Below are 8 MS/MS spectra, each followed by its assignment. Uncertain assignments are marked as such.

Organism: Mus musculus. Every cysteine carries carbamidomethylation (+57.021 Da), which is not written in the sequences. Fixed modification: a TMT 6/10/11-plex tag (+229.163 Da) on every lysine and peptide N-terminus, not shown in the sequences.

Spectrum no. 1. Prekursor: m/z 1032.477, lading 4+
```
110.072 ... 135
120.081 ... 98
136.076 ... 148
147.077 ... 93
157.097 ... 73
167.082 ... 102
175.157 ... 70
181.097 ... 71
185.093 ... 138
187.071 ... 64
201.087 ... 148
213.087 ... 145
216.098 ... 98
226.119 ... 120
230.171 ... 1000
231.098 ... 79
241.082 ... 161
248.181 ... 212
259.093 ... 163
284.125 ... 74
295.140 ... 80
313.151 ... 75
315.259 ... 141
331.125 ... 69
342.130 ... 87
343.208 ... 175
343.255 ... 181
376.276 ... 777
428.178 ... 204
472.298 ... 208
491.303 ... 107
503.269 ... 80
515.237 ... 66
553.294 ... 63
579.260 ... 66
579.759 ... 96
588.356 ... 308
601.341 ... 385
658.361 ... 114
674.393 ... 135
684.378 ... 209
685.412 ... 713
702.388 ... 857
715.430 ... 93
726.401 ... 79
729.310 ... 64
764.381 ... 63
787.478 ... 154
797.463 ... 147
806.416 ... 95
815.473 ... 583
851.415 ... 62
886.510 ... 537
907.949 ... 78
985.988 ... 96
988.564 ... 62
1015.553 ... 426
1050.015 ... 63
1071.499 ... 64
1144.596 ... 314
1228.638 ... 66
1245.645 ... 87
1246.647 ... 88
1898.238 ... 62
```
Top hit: no reliable match
Neutral mass: 4125.879 Da

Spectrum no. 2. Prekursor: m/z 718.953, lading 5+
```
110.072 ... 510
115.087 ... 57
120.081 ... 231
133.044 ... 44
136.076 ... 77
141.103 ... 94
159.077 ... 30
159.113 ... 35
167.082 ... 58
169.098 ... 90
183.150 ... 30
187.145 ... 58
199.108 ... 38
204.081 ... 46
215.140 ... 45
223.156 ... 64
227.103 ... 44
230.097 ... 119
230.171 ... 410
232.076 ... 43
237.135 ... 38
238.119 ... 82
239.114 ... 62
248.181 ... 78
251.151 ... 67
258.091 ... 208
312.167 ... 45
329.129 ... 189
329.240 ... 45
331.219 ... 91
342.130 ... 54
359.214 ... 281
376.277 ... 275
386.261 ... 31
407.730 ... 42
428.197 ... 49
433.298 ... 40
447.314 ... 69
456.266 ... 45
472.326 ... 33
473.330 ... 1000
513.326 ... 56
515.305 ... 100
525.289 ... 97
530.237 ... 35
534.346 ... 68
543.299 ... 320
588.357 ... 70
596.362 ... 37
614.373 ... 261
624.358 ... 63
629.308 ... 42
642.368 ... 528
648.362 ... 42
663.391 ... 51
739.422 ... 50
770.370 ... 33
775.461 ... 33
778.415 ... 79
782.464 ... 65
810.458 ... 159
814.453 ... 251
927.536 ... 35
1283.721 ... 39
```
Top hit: not identified
Neutral mass: 3589.729 Da

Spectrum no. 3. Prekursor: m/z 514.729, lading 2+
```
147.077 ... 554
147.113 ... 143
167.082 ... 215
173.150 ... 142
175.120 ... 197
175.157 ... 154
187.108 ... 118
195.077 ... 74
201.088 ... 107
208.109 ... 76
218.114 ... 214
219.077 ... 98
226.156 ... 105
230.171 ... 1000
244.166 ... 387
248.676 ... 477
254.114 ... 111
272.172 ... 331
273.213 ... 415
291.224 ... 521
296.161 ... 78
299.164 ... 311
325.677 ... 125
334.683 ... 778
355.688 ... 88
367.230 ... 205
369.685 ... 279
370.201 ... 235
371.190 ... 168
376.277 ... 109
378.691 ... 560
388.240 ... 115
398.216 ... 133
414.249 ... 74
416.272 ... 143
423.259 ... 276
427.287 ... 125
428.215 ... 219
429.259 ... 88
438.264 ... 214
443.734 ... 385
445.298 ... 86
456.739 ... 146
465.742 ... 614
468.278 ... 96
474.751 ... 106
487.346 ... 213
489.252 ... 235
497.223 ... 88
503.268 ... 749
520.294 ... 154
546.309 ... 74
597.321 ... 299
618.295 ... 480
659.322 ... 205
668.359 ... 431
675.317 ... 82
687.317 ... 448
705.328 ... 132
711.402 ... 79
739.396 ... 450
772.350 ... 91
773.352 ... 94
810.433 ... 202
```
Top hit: unassigned
Neutral mass: 1027.443 Da

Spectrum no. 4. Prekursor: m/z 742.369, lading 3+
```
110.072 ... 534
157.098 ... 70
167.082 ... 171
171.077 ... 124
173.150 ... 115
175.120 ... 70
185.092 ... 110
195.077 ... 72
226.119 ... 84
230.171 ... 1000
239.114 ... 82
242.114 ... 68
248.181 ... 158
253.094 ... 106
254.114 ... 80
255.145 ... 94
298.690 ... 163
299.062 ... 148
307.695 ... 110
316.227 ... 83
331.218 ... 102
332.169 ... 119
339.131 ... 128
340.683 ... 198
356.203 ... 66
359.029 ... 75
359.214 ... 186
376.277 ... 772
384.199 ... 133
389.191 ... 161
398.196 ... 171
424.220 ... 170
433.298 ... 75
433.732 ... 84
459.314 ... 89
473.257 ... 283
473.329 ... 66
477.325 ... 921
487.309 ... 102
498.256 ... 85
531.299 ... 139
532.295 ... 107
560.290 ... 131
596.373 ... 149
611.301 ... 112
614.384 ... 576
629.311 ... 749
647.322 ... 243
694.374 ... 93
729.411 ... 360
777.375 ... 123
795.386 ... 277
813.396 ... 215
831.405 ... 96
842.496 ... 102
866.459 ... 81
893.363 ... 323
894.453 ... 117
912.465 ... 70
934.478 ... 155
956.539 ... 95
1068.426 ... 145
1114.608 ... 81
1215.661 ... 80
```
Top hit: ENSSPS(+79.97)VTSANLDHTK (confidence 0.45); alternatively ENSS(+79.97)PSVTSANLDHTK (confidence 0.35); alternatively ENSSPSVT(+79.97)SANLDHTK (confidence 0.15)
Localization is not certain.
Taxon: Mus musculus
Neutral mass: 2224.085 Da
Labelled peaks (first sequence):
```
110.072 ... 534 [imm(H)]
157.098 ... 70 [internal SP-CO]
167.082 ... 171 [internal SP-H2O]
171.077 ... 124 [?]
173.150 ... 115 [?]
175.120 ... 70 [?]
185.092 ... 110 [internal SP]
195.077 ... 72 [?]
226.119 ... 84 [?]
230.171 ... 1000 [tag ion]
239.114 ... 82 [internal HT]
242.114 ... 68 [?]
248.181 ... 158 [?]
253.094 ... 106 [internal DH]
254.114 ... 80 [?]
255.145 ... 94 [?]
298.690 ... 163 [y3-H2O++]
299.062 ... 148 [?]
307.695 ... 110 [y3++]
316.227 ... 83 [?]
331.218 ... 102 [a1]
332.169 ... 119 [?]
339.131 ... 128 [?]
340.683 ... 198 [?]
356.203 ... 66 [y4-H2O++]
359.029 ... 75 [?]
359.214 ... 186 [b1]
376.277 ... 772 [y1]
384.199 ... 133 [?]
389.191 ... 161 [?]
398.196 ... 171 [?]
424.220 ... 170 [?]
433.298 ... 75 [?]
433.732 ... 84 [?]
459.314 ... 89 [y2-H2O]
473.257 ... 283 [b2]
473.329 ... 66 [?]
477.325 ... 921 [y2]
487.309 ... 102 [?]
498.256 ... 85 [?]
531.299 ... 139 [?]
532.295 ... 107 [a3]
560.290 ... 131 [b3]
596.373 ... 149 [y3-H2O]
611.301 ... 112 [?]
614.384 ... 576 [y3]
629.311 ... 749 [b4-H2O]
647.322 ... 243 [b4]
694.374 ... 93 [?]
729.411 ... 360 [y4]
777.375 ... 123 [?]
795.386 ... 277 [?]
813.396 ... 215 [b6-H3PO4]
831.405 ... 96 [?]
842.496 ... 102 [y5]
866.459 ... 81 [?]
893.363 ... 323 [b6-H2O]
894.453 ... 117 [?]
912.465 ... 70 [b7-H3PO4]
934.478 ... 155 [?]
956.539 ... 95 [y6]
1068.426 ... 145 [?]
1114.608 ... 81 [y8]
1215.661 ... 80 [y9]
```

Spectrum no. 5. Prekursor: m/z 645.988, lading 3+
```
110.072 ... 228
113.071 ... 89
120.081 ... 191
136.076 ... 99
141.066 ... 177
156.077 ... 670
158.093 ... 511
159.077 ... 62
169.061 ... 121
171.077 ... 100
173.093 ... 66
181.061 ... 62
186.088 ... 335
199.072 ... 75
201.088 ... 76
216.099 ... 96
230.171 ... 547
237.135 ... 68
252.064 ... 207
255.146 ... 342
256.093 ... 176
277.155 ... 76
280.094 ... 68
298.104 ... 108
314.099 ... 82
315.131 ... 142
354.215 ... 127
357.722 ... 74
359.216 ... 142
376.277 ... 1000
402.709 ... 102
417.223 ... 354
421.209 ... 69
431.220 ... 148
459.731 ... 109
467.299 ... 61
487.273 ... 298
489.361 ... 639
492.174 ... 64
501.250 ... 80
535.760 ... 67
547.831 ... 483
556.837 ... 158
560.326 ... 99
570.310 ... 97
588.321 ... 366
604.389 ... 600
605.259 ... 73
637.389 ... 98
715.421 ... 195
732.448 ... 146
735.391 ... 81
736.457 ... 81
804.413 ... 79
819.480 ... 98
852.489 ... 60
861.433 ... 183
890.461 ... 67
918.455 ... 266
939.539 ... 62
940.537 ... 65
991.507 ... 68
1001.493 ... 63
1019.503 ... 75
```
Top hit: EQTFS(+79.97)GGTSQDIK (confidence 0.98)
Mods: phosphorylation on S5
Share of listed intensity explained: 45%
Taxon: Mus musculus
Neutral mass: 1934.942 Da
Labelled peaks:
```
110.072 ... 228 [?]
113.071 ... 89 [?]
120.081 ... 191 [imm(F)]
136.076 ... 99 [?]
141.066 ... 177 [?]
156.077 ... 670 [?]
158.093 ... 511 [?]
159.077 ... 62 [?]
169.061 ... 121 [?]
171.077 ... 100 [?]
173.093 ... 66 [?]
181.061 ... 62 [?]
186.088 ... 335 [?]
199.072 ... 75 [?]
201.088 ... 76 [?]
216.099 ... 96 [internal GGT]
230.171 ... 547 [tag ion]
237.135 ... 68 [?]
252.064 ... 207 [?]
255.146 ... 342 [?]
256.093 ... 176 [?]
277.155 ... 76 [?]
280.094 ... 68 [?]
298.104 ... 108 [?]
314.099 ... 82 [?]
315.131 ... 142 [?]
354.215 ... 127 [?]
357.722 ... 74 [y4-H2O++]
359.216 ... 142 [b1]
376.277 ... 1000 [y1]
402.709 ... 102 [?]
417.223 ... 354 [?]
421.209 ... 69 [?]
431.220 ... 148 [?]
459.731 ... 109 [?]
467.299 ... 61 [?]
487.273 ... 298 [b2]
489.361 ... 639 [y2]
492.174 ... 64 [?]
501.250 ... 80 [?]
535.760 ... 67 [?]
547.831 ... 483 [?]
556.837 ... 158 [?]
560.326 ... 99 [a3]
570.310 ... 97 [b3-H2O]
588.321 ... 366 [b3]
604.389 ... 600 [y3]
605.259 ... 73 [?]
637.389 ... 98 [?]
715.421 ... 195 [y4-NH3]
732.448 ... 146 [y4]
735.391 ... 81 [b4]
736.457 ... 81 [?]
804.413 ... 79 [b5-H3PO4]
819.480 ... 98 [y5]
852.489 ... 60 [?]
861.433 ... 183 [b6-H3PO4]
890.461 ... 67 [?]
918.455 ... 266 [b7-H3PO4]
939.539 ... 62 [?]
940.537 ... 65 [?]
991.507 ... 68 [?]
1001.493 ... 63 [?]
1019.503 ... 75 [b8-H3PO4]
```

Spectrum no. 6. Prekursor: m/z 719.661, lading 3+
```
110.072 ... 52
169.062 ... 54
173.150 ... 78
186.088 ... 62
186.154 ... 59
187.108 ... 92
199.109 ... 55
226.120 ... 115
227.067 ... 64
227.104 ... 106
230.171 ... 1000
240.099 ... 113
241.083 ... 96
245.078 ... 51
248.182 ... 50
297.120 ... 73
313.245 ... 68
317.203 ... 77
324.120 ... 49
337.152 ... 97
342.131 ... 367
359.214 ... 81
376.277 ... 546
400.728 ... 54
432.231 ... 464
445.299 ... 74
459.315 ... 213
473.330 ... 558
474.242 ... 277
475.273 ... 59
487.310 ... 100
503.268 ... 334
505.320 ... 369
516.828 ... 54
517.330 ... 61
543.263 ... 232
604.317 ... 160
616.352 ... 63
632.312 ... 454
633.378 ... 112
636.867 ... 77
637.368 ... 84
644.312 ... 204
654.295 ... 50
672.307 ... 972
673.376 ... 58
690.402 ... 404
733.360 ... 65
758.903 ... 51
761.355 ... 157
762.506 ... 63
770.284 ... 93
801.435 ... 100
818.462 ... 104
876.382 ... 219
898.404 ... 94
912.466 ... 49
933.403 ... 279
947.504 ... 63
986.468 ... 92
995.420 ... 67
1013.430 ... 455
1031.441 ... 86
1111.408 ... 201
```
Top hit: EDS(+79.97)EPEDVEQGQEK (confidence 0.99)
Mods: phosphorylation on S3
Share of listed intensity explained: 55%
Neutral mass: 2155.961 Da
Labelled peaks:
```
110.072 ... 52 [?]
169.062 ... 54 [?]
173.150 ... 78 [?]
186.088 ... 62 [internal QG]
186.154 ... 59 [?]
187.108 ... 92 [?]
199.109 ... 55 [internal EP-CO]
226.120 ... 115 [?]
227.067 ... 64 [internal ED-H2O]
227.104 ... 106 [internal EP]
230.171 ... 1000 [tag ion]
240.099 ... 113 [?]
241.083 ... 96 [?]
245.078 ... 51 [internal ED]
248.182 ... 50 [?]
297.120 ... 73 [?]
313.245 ... 68 [?]
317.203 ... 77 [?]
324.120 ... 49 [internal PED-H2O]
337.152 ... 97 [?]
342.131 ... 367 [internal PED]
359.214 ... 81 [b1]
376.277 ... 546 [y1]
400.728 ... 54 [y5-H2O++]
432.231 ... 464 [?]
445.299 ... 74 [?]
459.315 ... 213 [?]
473.330 ... 558 [?]
474.242 ... 277 [b2]
475.273 ... 59 [?]
487.310 ... 100 [y2-H2O]
503.268 ... 334 [?]
505.320 ... 369 [y2]
516.828 ... 54 [?]
517.330 ... 61 [?]
543.263 ... 232 [b3-H3PO4]
604.317 ... 160 [?]
616.352 ... 63 [y3-NH3]
632.312 ... 454 [?]
633.378 ... 112 [y3]
636.867 ... 77 [?]
637.368 ... 84 [?]
644.312 ... 204 [?]
654.295 ... 50 [?]
672.307 ... 972 [b4-H3PO4]
673.376 ... 58 [y4-NH3]
690.402 ... 404 [y4]
733.360 ... 65 [?]
758.903 ... 51 [?]
761.355 ... 157 [?]
762.506 ... 63 [?]
770.284 ... 93 [b4]
801.435 ... 100 [y5-NH3]
818.462 ... 104 [y5]
876.382 ... 219 [?]
898.404 ... 94 [b6-H3PO4]
912.466 ... 49 [?]
933.403 ... 279 [?]
947.504 ... 63 [y6]
986.468 ... 92 [?]
995.420 ... 67 [?]
1013.430 ... 455 [b7-H3PO4]
1031.441 ... 86 [?]
1111.408 ... 201 [b7]
```

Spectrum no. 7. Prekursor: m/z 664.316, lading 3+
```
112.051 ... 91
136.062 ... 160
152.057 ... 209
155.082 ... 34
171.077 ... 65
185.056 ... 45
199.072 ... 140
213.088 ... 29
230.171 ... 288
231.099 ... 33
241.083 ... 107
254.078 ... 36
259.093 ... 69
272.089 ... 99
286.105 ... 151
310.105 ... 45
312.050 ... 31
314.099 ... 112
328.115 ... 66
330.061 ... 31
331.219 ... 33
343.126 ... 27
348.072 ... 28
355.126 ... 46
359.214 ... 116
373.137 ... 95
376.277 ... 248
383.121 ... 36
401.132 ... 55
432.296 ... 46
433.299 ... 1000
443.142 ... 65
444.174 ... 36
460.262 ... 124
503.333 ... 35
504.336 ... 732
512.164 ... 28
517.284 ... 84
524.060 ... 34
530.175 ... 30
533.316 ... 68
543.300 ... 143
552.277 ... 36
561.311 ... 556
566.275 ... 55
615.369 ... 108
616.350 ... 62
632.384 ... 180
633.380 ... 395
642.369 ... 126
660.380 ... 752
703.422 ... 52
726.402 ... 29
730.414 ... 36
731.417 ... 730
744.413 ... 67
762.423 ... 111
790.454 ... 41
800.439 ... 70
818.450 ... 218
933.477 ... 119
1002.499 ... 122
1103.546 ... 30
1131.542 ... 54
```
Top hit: ETTVASDS(+79.97)EEEAGK (confidence 0.99)
Mods: phosphorylation on S8
Share of listed intensity explained: 76%
Taxon: Mus musculus
Neutral mass: 1989.926 Da
Labelled peaks:
```
112.051 ... 91 [?]
136.062 ... 160 [?]
152.057 ... 209 [?]
155.082 ... 34 [?]
171.077 ... 65 [?]
185.056 ... 45 [?]
199.072 ... 140 [?]
213.088 ... 29 [?]
230.171 ... 288 [tag ion]
231.099 ... 33 [internal EE-CO]
241.083 ... 107 [internal EE-H2O]
254.078 ... 36 [?]
259.093 ... 69 [internal EE]
272.089 ... 99 [?]
286.105 ... 151 [?]
310.105 ... 45 [?]
312.050 ... 31 [?]
314.099 ... 112 [?]
328.115 ... 66 [?]
330.061 ... 31 [?]
331.219 ... 33 [a1]
343.126 ... 27 [?]
348.072 ... 28 [?]
355.126 ... 46 [?]
359.214 ... 116 [b1]
373.137 ... 95 [?]
376.277 ... 248 [y1]
383.121 ... 36 [?]
401.132 ... 55 [?]
432.296 ... 46 [?]
433.299 ... 1000 [y2]
443.142 ... 65 [?]
444.174 ... 36 [?]
460.262 ... 124 [b2]
503.333 ... 35 [?]
504.336 ... 732 [y3]
512.164 ... 28 [?]
517.284 ... 84 [?]
524.060 ... 34 [?]
530.175 ... 30 [?]
533.316 ... 68 [a3]
543.300 ... 143 [b3-H2O]
552.277 ... 36 [?]
561.311 ... 556 [b3]
566.275 ... 55 [?]
615.369 ... 108 [y4-H2O]
616.350 ... 62 [y4-NH3]
632.384 ... 180 [a4]
633.380 ... 395 [y4]
642.369 ... 126 [b4-H2O]
660.380 ... 752 [b4]
703.422 ... 52 [a5]
726.402 ... 29 [?]
730.414 ... 36 [?]
731.417 ... 730 [b5]
744.413 ... 67 [y5-H2O]
762.423 ... 111 [y5]
790.454 ... 41 [a6]
800.439 ... 70 [b6-H2O]
818.450 ... 218 [b6]
933.477 ... 119 [b7]
1002.499 ... 122 [b8-H3PO4]
1103.546 ... 30 [?]
1131.542 ... 54 [b9-H3PO4]
```

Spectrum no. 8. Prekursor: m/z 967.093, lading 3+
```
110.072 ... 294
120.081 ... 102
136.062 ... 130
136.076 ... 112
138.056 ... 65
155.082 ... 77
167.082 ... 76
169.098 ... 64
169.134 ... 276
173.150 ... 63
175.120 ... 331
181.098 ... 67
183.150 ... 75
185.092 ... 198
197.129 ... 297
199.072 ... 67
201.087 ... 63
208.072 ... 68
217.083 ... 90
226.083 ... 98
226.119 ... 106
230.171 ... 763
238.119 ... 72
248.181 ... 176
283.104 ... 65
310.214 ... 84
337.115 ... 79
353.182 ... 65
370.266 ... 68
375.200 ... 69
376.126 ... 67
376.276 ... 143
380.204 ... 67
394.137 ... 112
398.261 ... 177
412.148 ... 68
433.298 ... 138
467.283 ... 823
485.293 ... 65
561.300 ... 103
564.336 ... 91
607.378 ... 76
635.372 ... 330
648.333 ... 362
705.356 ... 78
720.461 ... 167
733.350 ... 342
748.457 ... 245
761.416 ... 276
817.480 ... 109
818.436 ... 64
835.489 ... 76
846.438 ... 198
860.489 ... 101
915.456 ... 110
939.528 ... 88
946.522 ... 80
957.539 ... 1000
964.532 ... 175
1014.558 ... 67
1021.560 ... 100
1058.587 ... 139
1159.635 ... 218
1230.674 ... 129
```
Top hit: PAS(+79.97)PALSEGS(+79.97)S(+79.97)SEATTPVISSVAER (confidence 0.35); alternatively PAS(+79.97)PALSEGSS(+79.97)S(+79.97)EATTPVISSVAER (confidence 0.30); alternatively PAS(+79.97)PALSEGS(+79.97)SS(+79.97)EATTPVISSVAER (confidence 0.30)
Localization is not certain.
Taxon: Mus musculus
Neutral mass: 2898.257 Da
Labelled peaks (first sequence):
```
110.072 ... 294 [?]
120.081 ... 102 [?]
136.062 ... 130 [?]
136.076 ... 112 [?]
138.056 ... 65 [?]
155.082 ... 77 [?]
167.082 ... 76 [?]
169.098 ... 64 [internal PA]
169.134 ... 276 [internal PV-CO]
173.150 ... 63 [?]
175.120 ... 331 [y1]
181.098 ... 67 [?]
183.150 ... 75 [?]
185.092 ... 198 [?]
197.129 ... 297 [internal PV]
199.072 ... 67 [internal SE-H2O]
201.087 ... 63 [internal EA]
208.072 ... 68 [?]
217.083 ... 90 [internal SE]
226.083 ... 98 [?]
226.119 ... 106 [?]
230.171 ... 763 [tag ion]
238.119 ... 72 [?]
248.181 ... 176 [?]
283.104 ... 65 [?]
310.214 ... 84 [internal PVI]
337.115 ... 79 [?]
353.182 ... 65 [?]
370.266 ... 68 [a2]
375.200 ... 69 [y3]
376.126 ... 67 [?]
376.276 ... 143 [?]
380.204 ... 67 [?]
394.137 ... 112 [?]
398.261 ... 177 [b2]
412.148 ... 68 [?]
433.298 ... 138 [?]
467.283 ... 823 [b3-H3PO4]
485.293 ... 65 [?]
561.300 ... 103 [y5]
564.336 ... 91 [b4-H3PO4]
607.378 ... 76 [?]
635.372 ... 330 [b5-H3PO4]
648.333 ... 362 [y6]
705.356 ... 78 [a5]
720.461 ... 167 [?]
733.350 ... 342 [b5]
748.457 ... 245 [b6-H3PO4]
761.416 ... 276 [y7]
817.480 ... 109 [?]
818.436 ... 64 [a6]
835.489 ... 76 [b7-H3PO4]
846.438 ... 198 [b6]
860.489 ... 101 [y8]
915.456 ... 110 [b7-H2O]
939.528 ... 88 [y9-H2O]
946.522 ... 80 [?]
957.539 ... 1000 [y9]
964.532 ... 175 [b8-H3PO4]
1014.558 ... 67 [?]
1021.560 ... 100 [b9-H3PO4]
1058.587 ... 139 [y10]
1159.635 ... 218 [y11]
1230.674 ... 129 [y12]
```